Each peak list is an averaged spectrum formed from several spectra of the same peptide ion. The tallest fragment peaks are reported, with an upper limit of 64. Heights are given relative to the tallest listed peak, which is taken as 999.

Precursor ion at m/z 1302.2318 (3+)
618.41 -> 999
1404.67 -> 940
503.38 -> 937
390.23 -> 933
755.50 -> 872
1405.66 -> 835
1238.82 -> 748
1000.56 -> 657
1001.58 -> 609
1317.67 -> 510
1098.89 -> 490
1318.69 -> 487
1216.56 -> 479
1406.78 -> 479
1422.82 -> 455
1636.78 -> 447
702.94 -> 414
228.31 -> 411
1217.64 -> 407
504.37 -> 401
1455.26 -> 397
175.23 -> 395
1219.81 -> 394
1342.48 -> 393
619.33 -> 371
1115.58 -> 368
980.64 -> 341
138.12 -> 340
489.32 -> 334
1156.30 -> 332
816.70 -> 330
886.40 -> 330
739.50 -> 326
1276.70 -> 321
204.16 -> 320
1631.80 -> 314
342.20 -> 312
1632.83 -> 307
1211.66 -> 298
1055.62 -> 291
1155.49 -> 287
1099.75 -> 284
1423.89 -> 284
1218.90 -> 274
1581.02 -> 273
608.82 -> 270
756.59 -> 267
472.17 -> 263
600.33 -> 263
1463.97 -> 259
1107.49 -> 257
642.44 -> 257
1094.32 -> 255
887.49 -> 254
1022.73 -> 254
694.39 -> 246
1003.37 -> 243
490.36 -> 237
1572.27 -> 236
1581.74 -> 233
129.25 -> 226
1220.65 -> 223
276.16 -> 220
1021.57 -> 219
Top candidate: LNNM[Oxidation]QQSFQDNMGALSSQFDN[Deamidated]LSTTDNMHDISQR, 0.60; alternatively LNNM[Oxidation]QQSFQDNMGALSSQ[Deamidated]FDNLSTTDNMHDISQR, 0.35
Peak annotations, taking the likeliest candidate: 175.23 y1 | 390.23 y3 | 503.38 y4 | 618.41 y5 | 755.50 y6 | 886.40 y7 | 1000.56 y8 | 1115.58 y9 | 1216.56 y10 | 608.82 y10^2 | 1317.67 y11 | 1404.67 y12 | 702.94 y12^2 | 1632.83 y14 | 1055.62 y18^2 | 1098.89 y19^2 | 1155.49 y20^2 | 1219.81 y22^2 | 1342.48 y24^2 | 1463.97 y26^2 | 1581.02 y28^2 | 228.31 b2 | 342.20 b3 | 489.32 b4 | 1107.49 b9 | 472.17 b4-NH3 | 600.33 b5-NH3 or y5-H2O | 504.37 y4 isotope | 619.33 y5 isotope | 756.59 y6 isotope | 1217.64 y10 isotope | 1318.69 y11 isotope | 1405.66 y12 isotope

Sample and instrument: Sample organism: Zea mays. The method of fragmentation was HCD. The fragment scans are low resolution (about ±0.5 m/z).